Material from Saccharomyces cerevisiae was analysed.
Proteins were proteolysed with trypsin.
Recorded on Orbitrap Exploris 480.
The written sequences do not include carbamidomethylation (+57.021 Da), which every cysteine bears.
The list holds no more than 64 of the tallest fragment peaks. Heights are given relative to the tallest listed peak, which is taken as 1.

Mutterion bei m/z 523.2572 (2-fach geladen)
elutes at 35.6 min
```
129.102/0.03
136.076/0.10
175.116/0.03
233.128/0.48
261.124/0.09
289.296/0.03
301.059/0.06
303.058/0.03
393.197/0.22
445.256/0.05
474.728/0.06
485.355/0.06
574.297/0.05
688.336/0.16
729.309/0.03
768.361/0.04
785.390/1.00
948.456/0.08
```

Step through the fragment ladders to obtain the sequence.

Neutral mass 1044.500 Da (precursor m/z 523.2572, 2+).

y ladder from the C-terminus, baseline water + proton = 19.018:
y1 175.116: +156.098 = R
y(n) 445.256: +270.140 = maybe N + R; order not shown
y(n) 574.297: +129.041 = E
y(n) 688.336: +114.039 = N
y(n) 785.390: +97.054 = P
y(n) 948.456: +163.066 = Y
Remainder from the last y ion to MH+: 97.05 = P

b series (read from the N-terminus; start 1.007, a proton):
b2 261.124: +260.117 = maybe L/I + M(+15.99), or P + Y; order not shown
b(n) 729.309: +468.185 = an unread stretch
Gap between the last b ion and the whole peptide (MH+, less water): 298.19 = an unread stretch

b 729.309 plus y 445.256 differs from the neutral mass plus two protons by 128.05 = Q
b 729.309 plus y 175.116 differs from the neutral mass plus two protons by 142.09 = maybe A + A

So far the sequence reads PYPNEQ(142.09 Da)R, with masses in place of the unread parts.

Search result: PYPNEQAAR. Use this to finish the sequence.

The gap of 142.09 is AA, calculated 142.074.
Whole peptide: calculated 1044.499 Da, measured 1044.500.

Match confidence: 0.99
Fragment assignments: y1 175.116, y4 445.256, y5 574.297, y6 688.336, y7 785.390, y7²⁺ 393.197, y8 948.456, y8²⁺ 474.728, b2 261.124, b6 729.309, y7-NH3 768.361, a2 233.128, imm. Y 136.076